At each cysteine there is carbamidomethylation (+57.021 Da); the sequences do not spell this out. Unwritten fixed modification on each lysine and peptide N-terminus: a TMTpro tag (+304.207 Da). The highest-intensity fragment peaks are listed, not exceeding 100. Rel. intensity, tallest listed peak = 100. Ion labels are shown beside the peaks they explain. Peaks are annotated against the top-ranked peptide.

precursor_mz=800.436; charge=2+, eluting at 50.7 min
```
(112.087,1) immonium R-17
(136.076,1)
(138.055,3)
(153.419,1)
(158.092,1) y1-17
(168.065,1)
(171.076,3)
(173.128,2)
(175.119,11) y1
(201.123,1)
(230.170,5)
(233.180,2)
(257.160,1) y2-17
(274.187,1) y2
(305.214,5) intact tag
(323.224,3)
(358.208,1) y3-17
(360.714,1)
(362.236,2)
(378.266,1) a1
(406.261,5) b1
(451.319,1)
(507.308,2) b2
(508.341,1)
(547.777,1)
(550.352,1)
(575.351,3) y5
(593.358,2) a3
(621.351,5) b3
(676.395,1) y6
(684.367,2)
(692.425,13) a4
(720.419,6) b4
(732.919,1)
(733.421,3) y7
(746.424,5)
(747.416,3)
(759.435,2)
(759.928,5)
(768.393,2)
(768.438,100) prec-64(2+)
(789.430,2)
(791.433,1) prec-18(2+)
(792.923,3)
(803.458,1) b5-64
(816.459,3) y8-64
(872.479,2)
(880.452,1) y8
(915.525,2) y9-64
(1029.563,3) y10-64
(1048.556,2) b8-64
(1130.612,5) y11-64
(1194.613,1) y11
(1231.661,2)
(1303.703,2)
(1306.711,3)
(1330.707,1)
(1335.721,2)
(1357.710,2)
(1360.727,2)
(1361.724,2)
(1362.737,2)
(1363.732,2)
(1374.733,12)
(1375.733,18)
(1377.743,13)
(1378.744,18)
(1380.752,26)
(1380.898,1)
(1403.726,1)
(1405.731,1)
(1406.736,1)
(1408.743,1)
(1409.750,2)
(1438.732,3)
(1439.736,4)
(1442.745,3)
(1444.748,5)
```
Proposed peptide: TTNVM[+15.9949]GTSLTVR (prob. 90%)
Mods: oxidation on M5
Formula: C60[13C]7H119N17[15N]2O23S
Theoretical neutral mass: 1598.8622 Da
Bond coverage: 9 of 11
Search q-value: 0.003
From protein: Alpha-2-macroglobulin (A2M, P01023)
Position in protein: 411-422
Organism: Homo sapiens
Order not fixed by the main ion series: S8-T10

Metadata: The sample was sourced from Homo sapiens. Digestion of the proteins employed trypsin. Peptides were fragmented with HCD and the spectra were recorded on Orbitrap Exploris 480.